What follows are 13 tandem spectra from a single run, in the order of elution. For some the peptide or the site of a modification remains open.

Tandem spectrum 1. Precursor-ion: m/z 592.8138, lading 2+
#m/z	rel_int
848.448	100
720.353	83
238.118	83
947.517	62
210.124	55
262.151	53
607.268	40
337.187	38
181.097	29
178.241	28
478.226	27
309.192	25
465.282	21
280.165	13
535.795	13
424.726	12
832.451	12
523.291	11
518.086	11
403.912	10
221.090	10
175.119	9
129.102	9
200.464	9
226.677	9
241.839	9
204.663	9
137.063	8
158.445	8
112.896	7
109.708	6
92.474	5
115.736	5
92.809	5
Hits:
  GT(-h2o)PVKIESESR 85%
Modifications: dehydration on T2; Calculated mass: 1183.6197 Da; Error: -5.6 ppm
What each peak is: y1+ 175.12, T(-h2o)P internal 181.10, a3+ 210.12, b3+ 238.12, y2+ 262.15, T(-h2o)PV internal 280.17, a4+ 309.19, b4+ 337.19, y7++ 424.73, b5+ 465.28, y4+ 478.23, y5+ 607.27, y6+ 720.35, y7+ 848.45, y8+ 947.52

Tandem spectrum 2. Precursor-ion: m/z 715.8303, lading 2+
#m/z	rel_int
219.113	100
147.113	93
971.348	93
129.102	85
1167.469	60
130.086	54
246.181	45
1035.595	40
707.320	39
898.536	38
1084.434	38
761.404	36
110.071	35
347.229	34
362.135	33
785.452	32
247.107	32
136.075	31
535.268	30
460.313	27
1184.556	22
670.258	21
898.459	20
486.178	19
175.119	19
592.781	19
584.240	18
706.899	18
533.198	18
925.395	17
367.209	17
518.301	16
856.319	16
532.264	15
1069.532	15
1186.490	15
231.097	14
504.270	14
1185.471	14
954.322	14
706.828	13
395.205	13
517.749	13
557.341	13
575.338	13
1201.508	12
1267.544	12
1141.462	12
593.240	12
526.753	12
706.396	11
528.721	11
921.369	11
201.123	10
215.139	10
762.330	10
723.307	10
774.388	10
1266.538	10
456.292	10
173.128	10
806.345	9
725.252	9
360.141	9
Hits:
  (+26)-GYDGNHGEDITVK 80%
What each peak is: imm. H 110.07, y1-H2O+ 129.10, y1-NH3+ 130.09, imm. Y 136.08, y1+ 147.11, TV-CO internal 173.13, TV internal 201.12, IT internal 215.14, a2+ 219.11, y2+ 246.18, b2+ 247.11, y3+ 347.23, b3+ 362.14, y4+ 460.31, b9++ 486.18, y10-NH3++ 526.75, b5+ 533.20, y10++ 535.27, y5+ 575.34, b11-H2O++ 584.24, y11++ 592.78, b11++ 593.24, b6+ 670.26, parent-H2O++ 706.83, parent-NH3++ 707.32, y7+ 761.40, b8+ 856.32, y8+ 898.46, b9-NH3+ 954.32, b9+ 971.35, y10+ 1069.53, b10+ 1084.43, b11-H2O+ 1167.47, y11+ 1184.56, b11+ 1185.47, b12-H2O+ 1266.54, b12-H2O+ isotope 1267.54

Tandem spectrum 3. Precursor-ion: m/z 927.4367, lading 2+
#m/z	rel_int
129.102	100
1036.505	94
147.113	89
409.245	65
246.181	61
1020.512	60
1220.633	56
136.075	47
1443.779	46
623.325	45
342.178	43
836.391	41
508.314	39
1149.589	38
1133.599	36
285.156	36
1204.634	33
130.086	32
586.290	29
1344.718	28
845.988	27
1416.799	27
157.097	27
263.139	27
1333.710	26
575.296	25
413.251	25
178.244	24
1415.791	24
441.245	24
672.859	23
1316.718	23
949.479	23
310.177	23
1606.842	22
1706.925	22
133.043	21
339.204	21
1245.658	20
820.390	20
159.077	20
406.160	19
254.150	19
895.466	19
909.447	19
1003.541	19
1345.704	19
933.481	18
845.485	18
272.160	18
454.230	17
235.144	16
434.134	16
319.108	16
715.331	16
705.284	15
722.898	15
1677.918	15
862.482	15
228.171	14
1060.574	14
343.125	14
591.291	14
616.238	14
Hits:
  TGC(cam)DSLAISIGTSH(ox)GAYK 25%
What each peak is: y1-H2O+ 129.10, y1-NH3+ 130.09, imm. C(cam) 133.04, imm. Y 136.08, y1+ 147.11, b2+ 159.08, SLA-H2O internal 254.15, SLA internal 272.16, y2+ 310.18, b3+ 319.11, b4+ 434.13, y11++ 575.30, y5+ 591.29, b6-H2O+ 616.24, b7+ 705.28, y8+ 836.39, y9+ 949.48, y10+ 1036.51, y11+ 1149.59, y12+ 1220.63, y13+ 1333.71

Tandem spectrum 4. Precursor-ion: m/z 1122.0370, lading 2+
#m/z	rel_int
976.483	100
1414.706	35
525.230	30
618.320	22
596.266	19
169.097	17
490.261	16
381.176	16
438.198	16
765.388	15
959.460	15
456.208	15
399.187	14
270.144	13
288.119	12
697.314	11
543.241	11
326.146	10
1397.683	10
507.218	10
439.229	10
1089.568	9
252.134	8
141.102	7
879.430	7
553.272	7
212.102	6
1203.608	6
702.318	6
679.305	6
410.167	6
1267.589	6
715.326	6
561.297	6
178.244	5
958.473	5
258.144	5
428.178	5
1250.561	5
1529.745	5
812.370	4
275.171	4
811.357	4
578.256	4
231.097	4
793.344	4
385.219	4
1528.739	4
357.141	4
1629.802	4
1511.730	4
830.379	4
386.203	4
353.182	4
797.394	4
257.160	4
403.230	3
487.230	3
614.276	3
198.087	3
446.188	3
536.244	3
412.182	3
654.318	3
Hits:
  (+26)-AATEGSATNPNNLPNFGASQQK 85%
Modifications: an acetaldehyde adduct on the N-terminus; Calculated mass: 2242.0614 Da; Error: -0.9 ppm
What each peak is: a2+ 141.10, b2+ 169.10, NP internal 212.10, TE internal 231.10, b3-H2O+ 252.13, y2-H2O+ 257.16, y2-NH3+ 258.14, b3+ 270.14, y2+ 275.17, TEG internal 288.12, NPN internal 326.15, b4-H2O+ 381.18, y3-H2O+ 385.22, y3-NH3+ 386.20, b4+ 399.19, y3+ 403.23, b5-H2O+ 438.20, PNNL internal 439.23, b5+ 456.21, PNFGA internal 487.23, y4+ 490.26, b6-H2O+ 525.23, b6+ 543.24, y5+ 561.30, b7-H2O+ 596.27, b7+ 614.28, y6+ 618.32, b8-H2O+ 697.31, b8+ 715.33, y7+ 765.39, b9-H2O+ 811.36, y8+ 879.43, y9-H2O+ 958.47, y9-NH3+ 959.46, y9+ 976.48, y10+ 1089.57, y11+ 1203.61, b13-NH3+ 1250.56, b13+ 1267.59, y13-NH3+ 1397.68, y13+ 1414.71, y14-NH3+ 1511.73, y14+ 1528.74, y14+ isotope 1529.75, y15+ 1629.80

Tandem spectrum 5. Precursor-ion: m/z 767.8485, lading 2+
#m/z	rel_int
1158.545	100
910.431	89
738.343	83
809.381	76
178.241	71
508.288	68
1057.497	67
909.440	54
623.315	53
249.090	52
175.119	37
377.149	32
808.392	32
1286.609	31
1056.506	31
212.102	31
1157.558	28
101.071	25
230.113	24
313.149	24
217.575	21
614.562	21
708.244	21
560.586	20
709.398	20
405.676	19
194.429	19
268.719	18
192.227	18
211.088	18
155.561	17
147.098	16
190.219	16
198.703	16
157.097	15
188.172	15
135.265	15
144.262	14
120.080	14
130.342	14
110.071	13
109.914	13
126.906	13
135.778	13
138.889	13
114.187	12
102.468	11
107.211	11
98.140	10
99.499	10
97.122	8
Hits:
  M(ox)TQTFTAN(deam)DFSVR 99%
Modifications: oxidation on M1 and deamidation on N8; Calculated mass: 1533.6770 Da; Error: +3.6 ppm
What each peak is: imm. Q 101.07, imm. F 120.08, y1+ 175.12, TQ-H2O internal 212.10, TQ internal 230.11, b2+ 249.09, b3-CH4SO+ 313.15, b3+ 377.15, y4+ 508.29, y5+ 623.32, y6+ 738.34, y7+ 809.38, y8+ 910.43, y9+ 1057.50, y10+ 1158.55, y11+ 1286.61

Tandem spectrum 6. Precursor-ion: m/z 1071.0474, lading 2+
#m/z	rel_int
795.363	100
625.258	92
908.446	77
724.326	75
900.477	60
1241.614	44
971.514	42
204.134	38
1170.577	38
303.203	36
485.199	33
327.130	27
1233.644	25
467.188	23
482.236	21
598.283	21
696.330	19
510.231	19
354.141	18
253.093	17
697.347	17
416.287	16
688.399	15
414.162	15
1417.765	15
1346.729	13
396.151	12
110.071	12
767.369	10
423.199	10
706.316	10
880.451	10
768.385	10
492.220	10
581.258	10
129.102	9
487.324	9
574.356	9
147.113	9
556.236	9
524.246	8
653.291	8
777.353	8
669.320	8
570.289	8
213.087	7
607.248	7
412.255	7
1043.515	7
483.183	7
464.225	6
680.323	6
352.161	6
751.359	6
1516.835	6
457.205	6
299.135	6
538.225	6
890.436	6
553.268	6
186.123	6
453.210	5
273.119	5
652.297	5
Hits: no confident match

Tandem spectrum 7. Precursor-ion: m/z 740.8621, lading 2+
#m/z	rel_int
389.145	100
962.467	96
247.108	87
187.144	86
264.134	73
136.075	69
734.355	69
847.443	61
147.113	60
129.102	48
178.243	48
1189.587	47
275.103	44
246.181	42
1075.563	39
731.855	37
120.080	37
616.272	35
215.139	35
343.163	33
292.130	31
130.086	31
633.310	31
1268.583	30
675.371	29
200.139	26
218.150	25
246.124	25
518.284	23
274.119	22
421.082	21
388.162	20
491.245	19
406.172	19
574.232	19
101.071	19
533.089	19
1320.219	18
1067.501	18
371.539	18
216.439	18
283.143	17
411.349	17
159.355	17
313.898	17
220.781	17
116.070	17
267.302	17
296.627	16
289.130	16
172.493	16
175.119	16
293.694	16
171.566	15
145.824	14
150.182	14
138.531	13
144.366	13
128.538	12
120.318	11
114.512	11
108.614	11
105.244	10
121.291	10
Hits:
  QYNLDITDE(me)EVK 45%
  QYNLDITDEE(me)VK 45%
What each peak is for the first candidate: a1+ 101.07, y1-H2O+ 129.10, y1-NH3+ 130.09, imm. Y 136.08, y1+ 147.11, IT-CO internal 187.14, IT internal 215.14, y2+ 246.18, a2+ 264.13, b2-H2O+ 274.12, b2-NH3+ 275.10, b2+ 292.13, NLD internal 343.16, b3-H2O+ 388.16, b3-NH3+ 389.15, b3+ 406.17, y4+ 518.28, b5-H2O+ 616.27, y5+ 633.31, parent-H2O++ 731.86, y6+ 734.36, y7+ 847.44, y8+ 962.47, y9+ 1075.56, y10+ 1189.59

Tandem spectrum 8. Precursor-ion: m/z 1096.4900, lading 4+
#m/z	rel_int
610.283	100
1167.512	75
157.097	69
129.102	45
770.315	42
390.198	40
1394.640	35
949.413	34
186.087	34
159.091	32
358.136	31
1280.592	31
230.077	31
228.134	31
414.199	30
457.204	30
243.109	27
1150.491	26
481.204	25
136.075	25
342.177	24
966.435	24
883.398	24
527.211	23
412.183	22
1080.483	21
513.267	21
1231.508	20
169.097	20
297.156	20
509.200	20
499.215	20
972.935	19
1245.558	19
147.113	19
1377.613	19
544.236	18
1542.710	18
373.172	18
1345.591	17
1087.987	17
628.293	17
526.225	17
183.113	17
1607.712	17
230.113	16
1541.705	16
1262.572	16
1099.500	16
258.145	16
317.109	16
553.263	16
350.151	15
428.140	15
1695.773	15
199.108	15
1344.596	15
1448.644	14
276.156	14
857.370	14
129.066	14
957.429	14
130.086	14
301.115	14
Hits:
  VGANDSPTSQVDNDNK(cam)YWITQGQAMFNLSNM(ox)LC(cam)GYNEK 30%
What each peak is: GA internal 129.07, a2+ 129.10, y1-NH3+ 130.09, imm. Y 136.08, y1+ 147.11, b2+ 157.10, imm. W 159.09, AN internal 186.09, PT internal 199.11, b3+ 228.13, ND internal 230.08, TQ internal 230.11, GAN internal 243.11, y2-H2O+ 258.15, y2+ 276.16, AND internal 301.12, NDS internal 317.11, b4+ 342.18, YW internal 350.15, GAND internal 358.14, y3-NH3+ 373.17, y3+ 390.20, PTSQ internal 414.20, b5+ 457.20, PTSQV internal 513.27, b6-H2O+ 526.23, b6-NH3+ 527.21, b6+ 544.24, y4+ 553.26, y5+ 610.28, PTSQVD internal 628.29, y6+ 770.32, y7+ 883.40, b10+ 957.43, y8-CH4SO+ 966.44, y9-CH4SO+ 1080.48, y10-CH4SO+ 1167.51, y10+ 1231.51, y11-CH4SO+ 1280.59, y11+ 1344.60, y11+ isotope 1345.59, y12-CH4SO+ 1394.64, y13-CH4SO+ 1541.71, y13-CH4SO+ isotope 1542.71

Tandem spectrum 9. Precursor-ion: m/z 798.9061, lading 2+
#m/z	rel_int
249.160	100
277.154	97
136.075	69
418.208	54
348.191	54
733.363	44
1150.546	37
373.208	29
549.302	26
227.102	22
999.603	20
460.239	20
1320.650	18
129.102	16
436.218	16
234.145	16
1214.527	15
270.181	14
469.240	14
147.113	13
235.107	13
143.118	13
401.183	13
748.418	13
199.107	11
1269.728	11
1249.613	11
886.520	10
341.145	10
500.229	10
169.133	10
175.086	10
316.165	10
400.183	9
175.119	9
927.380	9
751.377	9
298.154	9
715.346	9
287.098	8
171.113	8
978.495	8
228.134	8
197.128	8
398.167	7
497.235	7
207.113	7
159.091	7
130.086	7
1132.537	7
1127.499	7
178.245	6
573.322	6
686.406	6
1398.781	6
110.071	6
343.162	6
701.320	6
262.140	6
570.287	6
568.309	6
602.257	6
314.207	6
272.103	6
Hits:
  IYAVGDNLWLW(diox)SK 45%
  IYAVGDNLW(diox)LWSK 40%
What each peak is for the first candidate: y1-H2O+ 129.10, y1-NH3+ 130.09, imm. Y 136.08, AV-CO internal 143.12, y1+ 147.11, imm. W 159.09, AV internal 171.11, YA-CO internal 207.11, NL internal 228.13, y2+ 234.15, YA internal 235.11, a2+ 249.16, b2+ 277.15, GDN internal 287.10, DNL internal 343.16, b3+ 348.19, GDNL internal 400.18, b7-H2O+ 715.35, b7+ 733.36, y5+ 751.38, y7+ 978.50, y9-H2O+ 1132.54, y9+ 1150.55, y10+ 1249.61, y11+ 1320.65

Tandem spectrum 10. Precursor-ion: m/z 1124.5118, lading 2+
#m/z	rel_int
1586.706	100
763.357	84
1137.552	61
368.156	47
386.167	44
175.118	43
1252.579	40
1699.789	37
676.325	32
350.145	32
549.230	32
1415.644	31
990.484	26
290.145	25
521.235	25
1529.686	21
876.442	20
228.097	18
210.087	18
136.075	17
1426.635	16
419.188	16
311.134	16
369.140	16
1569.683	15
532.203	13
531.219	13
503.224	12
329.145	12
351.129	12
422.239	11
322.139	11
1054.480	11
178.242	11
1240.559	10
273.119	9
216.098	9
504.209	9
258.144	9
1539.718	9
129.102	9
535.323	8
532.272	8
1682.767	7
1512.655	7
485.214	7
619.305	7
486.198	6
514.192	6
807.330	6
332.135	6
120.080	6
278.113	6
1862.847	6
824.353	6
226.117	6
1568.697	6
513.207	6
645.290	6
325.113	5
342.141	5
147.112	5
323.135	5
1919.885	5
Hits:
  (ac)-ANTGYIGNYDFNISGSIEDR 65%
What each peak is: imm. F 120.08, imm. Y 136.08, y1+ 175.12, b2-H2O+ 210.09, NT internal 216.10, b2+ 228.10, ISG internal 258.14, y2-NH3+ 273.12, NY internal 278.11, y2+ 290.15, b3-H2O+ 311.13, TGY internal 322.14, b3+ 329.15, b4-H2O+ 368.16, b4-NH3+ 369.14, b4+ 386.17, y3+ 419.19, a5+ 521.24, b5-H2O+ 531.22, b5-NH3+ 532.20, y4+ 532.27, b5+ 549.23, y5+ 619.31, b6-NH3+ 645.29, y6+ 676.33, y7+ 763.36, y8+ 876.44, y9+ 990.48, y10+ 1137.55, y11+ 1252.58, y12+ 1415.64, y13-NH3+ 1512.66, y13+ 1529.69, y14-H2O+ 1568.70, y14-NH3+ 1569.68, y14+ 1586.71, y15-NH3+ 1682.77, y15+ 1699.79, y16+ 1862.85, y17+ 1919.89

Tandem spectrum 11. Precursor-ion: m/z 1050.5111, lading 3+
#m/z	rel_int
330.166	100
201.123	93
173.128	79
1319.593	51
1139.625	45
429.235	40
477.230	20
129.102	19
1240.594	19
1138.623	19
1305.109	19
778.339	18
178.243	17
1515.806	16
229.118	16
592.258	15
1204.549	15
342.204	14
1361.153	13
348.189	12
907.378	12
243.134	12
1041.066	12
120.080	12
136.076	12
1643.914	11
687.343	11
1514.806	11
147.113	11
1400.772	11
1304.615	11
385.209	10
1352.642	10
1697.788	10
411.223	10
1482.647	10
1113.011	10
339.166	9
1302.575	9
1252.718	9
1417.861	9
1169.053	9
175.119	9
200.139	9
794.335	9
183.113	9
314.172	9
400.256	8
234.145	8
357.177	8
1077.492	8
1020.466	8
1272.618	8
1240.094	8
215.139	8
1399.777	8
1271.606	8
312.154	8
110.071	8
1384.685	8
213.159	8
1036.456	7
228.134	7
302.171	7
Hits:
  SLEVIEAALAGFNHSKYPW(ox)IEWDENSK 65%
  SLEVIEAALAGFNHSKYP(ox)WIEWDENSK 5%
What each peak is for the first candidate: imm. H 110.07, imm. F 120.08, y1-H2O+ 129.10, imm. Y 136.08, y1+ 147.11, a2+ 173.13, b2-H2O+ 183.11, b2+ 201.12, VI internal 213.16, LE-CO internal 215.14, EV internal 229.12, y2+ 234.15, LE internal 243.13, a3+ 302.17, b3-H2O+ 312.15, IEA internal 314.17, b3+ 330.17, LEV internal 342.20, y3+ 348.19, IEAA internal 385.21, b4-H2O+ 411.22, b4+ 429.24, y4+ 477.23, y5+ 592.26, y6+ 778.34, y7+ 907.38, y8+ 1020.47, y19++ 1169.05, y21++ 1240.09, y21++ isotope 1240.59, y10-NH3+ 1302.58, y22++ 1304.62, y22++ isotope 1305.11, y10+ 1319.59, y23-NH3++ 1352.64, y23++ 1361.15, y11+ 1482.65, y13+ 1697.79

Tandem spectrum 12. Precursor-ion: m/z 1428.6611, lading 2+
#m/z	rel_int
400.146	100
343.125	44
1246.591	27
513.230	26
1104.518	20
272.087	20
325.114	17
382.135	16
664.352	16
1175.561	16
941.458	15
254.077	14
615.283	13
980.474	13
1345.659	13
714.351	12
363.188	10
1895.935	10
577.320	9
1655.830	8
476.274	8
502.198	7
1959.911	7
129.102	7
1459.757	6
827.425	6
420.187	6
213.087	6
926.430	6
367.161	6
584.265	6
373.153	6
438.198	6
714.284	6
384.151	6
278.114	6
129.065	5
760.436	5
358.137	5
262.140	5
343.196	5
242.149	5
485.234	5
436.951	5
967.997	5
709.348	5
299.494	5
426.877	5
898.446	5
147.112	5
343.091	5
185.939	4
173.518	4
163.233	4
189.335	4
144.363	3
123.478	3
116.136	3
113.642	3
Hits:
  (ac)-NDAGIATPDPGAM(ox)ELVAAYNYSTLTDK 60%
  (ac)-NDAGIATPDP(ox)GAMELVAAYNYSTLTDK 30%
What each peak is for the first candidate: a1+ 129.07, y1-H2O+ 129.10, y1+ 147.11, PD internal 213.09, AGI internal 242.15, b2-H2O+ 254.08, y2+ 262.14, b2+ 272.09, YN internal 278.11, b3-H2O+ 325.11, b3+ 343.13, GIAT internal 343.20, y3+ 363.19, PDPG internal 367.16, PGAM(ox) internal 373.15, b4-H2O+ 382.14, b4+ 400.15, AAYN internal 420.19, PDPGA internal 438.20, y4+ 476.27, a5+ 485.23, PGAM(ox)E internal 502.20, b5+ 513.23, y5+ 577.32, b6+ 584.27, PGAM(ox)EL internal 615.28, y6+ 664.35, y8+ 941.46, y18++ 980.47, y9+ 1104.52, y10+ 1175.56, y11+ 1246.59, y12+ 1345.66, y18-CH4SO+ 1895.94

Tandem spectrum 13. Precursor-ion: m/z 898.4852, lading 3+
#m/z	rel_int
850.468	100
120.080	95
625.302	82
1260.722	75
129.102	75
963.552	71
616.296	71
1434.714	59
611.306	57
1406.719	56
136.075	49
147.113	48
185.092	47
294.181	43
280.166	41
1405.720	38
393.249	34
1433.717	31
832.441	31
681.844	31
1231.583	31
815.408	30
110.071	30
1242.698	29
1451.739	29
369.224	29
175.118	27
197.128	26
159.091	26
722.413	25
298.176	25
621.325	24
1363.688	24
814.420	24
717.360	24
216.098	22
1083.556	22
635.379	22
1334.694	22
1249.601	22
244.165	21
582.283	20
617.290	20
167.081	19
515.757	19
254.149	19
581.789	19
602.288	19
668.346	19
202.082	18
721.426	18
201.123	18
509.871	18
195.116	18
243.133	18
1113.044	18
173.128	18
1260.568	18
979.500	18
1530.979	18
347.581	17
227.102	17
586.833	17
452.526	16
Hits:
  QSSRPYLFS(-h2o)NSLAPSIIGASLEVFK 70%
  QSSRPYLFSNS(-h2o)LAPSIIGASLEVFK 20%
What each peak is for the first candidate: imm. F 120.08, y1-H2O+ 129.10, imm. Y 136.08, y1+ 147.11, PS-H2O internal 167.08, SL-CO internal 173.13, PS internal 185.09, y3++ 197.13, SL internal 201.12, NS internal 202.08, b2+ 216.10, LE internal 243.13, PSI-H2O internal 280.17, y2+ 294.18, PSI internal 298.18, y3+ 393.25, b9-H2O++ 515.76, b10++ 581.79, b11-H2O++ 616.30, b11++ 625.30, y5+ 635.38, b12++ 681.84, b13++ 717.36, y6+ 722.41, b7-H2O+ 814.42, b7-NH3+ 815.41, y8+ 850.47, y9+ 963.55, b8+ 979.50, b11-H2O+ 1231.58, b11+ 1249.60, y12+ 1260.72, a13+ 1405.72, a13+ isotope 1406.72, b13+ 1433.72

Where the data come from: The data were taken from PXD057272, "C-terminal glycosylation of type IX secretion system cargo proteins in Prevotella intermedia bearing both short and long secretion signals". Material from Prevotella intermedia ATCC 25611 = DSM 20706 was analysed. Sample details: strain: ATCC 25611; medium: brain-heart infusion and tryptic soy broth with hemin, vitamin K and cysteine; time: 24 h growth. Cleavage enzyme: trypsin. Instrument | Orbitrap Fusion Lumos.